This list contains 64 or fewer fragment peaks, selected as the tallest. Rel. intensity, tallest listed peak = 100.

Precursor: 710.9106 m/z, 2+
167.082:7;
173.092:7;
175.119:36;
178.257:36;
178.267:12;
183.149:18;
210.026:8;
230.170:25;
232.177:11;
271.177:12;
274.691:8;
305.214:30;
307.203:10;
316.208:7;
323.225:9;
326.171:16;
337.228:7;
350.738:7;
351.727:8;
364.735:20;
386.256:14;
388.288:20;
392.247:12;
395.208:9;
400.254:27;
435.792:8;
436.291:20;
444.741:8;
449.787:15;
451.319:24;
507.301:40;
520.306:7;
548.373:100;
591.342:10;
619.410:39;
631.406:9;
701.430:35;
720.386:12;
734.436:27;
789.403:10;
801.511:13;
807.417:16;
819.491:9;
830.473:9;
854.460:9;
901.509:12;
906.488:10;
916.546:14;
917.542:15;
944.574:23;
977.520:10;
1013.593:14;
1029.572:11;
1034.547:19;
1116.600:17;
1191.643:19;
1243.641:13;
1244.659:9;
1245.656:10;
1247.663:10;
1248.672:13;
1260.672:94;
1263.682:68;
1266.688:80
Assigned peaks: 175.12 is y1 | 701.43 is y7 | 830.47 is y8 | 901.51 is y9 | 1029.57 is y10 | 392.25 is b1 | 520.31 is b2 | 591.34 is b3 | 720.39 is b4 | 807.42 is b5 | 906.49 is b6 | 977.52 is b7 | 1034.55 is b8 | 271.18 is y2-NH3 | 789.40 is b5-H2O | 305.21 is intact tag
Call: [+304.2071]-SQAESVAGVLR [0.99]
Mods: a TMTpro tag on the N-terminus | Molecular formula: C54[13C]7H106N16[15N]2O20 | Theoretical neutral mass: 1419.8006 Da | Error: +4.2 ppm | Bonds covered: 9 of 10 | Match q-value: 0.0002 | From protein: KN motif and ankyrin repeat domain-containing protein 3 (Kank3, Q9Z1P7) | Location: 576-586 | Organism: Mus musculus | Observed mass: 1419.807 Da | Residues the ladder does not order: V9-L10

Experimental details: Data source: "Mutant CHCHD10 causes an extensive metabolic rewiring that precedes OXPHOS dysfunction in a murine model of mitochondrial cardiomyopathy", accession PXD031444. organism=Mus musculus. Conditions of this sample: material: heart. Digestion of the proteins employed trypsin. Peptides were fragmented with HCD and the spectra were recorded on Orbitrap Fusion Lumos.